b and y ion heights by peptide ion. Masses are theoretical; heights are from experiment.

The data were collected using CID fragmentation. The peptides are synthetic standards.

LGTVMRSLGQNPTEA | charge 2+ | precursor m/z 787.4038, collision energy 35
742.88 = 100 b14++
1157.61 = 62 b11+
858.49 = 49 b8+
1043.57 = 44 b10+
716.32 = 41 y7+
417.20 = 28 y4+
627.83 = 28 b12++
678.36 = 28 b13++
531.24 = 23 y5+
659.30 = 15 y6+
658.37 = 13 b6+
730.86 = 10 y14++
745.40 = 10 b7+
915.51 = 10 b9+
651.83 = 8 y12++
916.44 = 8 y9+
702.35 = 5 y13++
829.41 = 5 y8+
1072.54 = 5 y10+
1203.58 = 5 y11+
1355.71 = 5 b13+
536.77 = 3 y10++
579.31 = 3 b11++
602.29 = 3 y11++